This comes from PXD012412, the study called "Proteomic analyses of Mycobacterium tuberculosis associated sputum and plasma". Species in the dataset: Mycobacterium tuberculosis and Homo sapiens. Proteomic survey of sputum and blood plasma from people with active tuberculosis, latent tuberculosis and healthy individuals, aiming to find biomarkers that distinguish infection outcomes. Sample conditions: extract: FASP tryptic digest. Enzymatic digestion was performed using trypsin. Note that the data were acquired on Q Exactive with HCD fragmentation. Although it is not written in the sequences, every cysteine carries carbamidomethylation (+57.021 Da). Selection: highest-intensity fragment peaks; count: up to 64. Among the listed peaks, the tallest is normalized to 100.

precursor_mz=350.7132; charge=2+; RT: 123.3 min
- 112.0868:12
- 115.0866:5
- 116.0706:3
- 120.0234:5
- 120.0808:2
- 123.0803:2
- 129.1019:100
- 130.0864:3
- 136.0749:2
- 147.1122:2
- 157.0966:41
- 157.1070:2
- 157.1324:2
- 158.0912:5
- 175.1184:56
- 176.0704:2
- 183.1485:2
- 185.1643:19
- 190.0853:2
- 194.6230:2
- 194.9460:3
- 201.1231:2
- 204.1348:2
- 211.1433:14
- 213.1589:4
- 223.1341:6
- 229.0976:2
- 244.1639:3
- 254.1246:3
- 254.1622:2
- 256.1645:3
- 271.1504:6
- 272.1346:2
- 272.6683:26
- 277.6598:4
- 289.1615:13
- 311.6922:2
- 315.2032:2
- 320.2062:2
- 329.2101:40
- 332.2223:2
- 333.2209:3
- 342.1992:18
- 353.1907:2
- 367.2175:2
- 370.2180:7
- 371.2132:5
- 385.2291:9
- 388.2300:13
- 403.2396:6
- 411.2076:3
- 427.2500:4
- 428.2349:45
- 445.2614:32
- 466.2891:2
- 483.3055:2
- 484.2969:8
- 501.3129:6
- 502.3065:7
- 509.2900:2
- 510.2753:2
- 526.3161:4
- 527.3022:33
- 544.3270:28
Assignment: not identified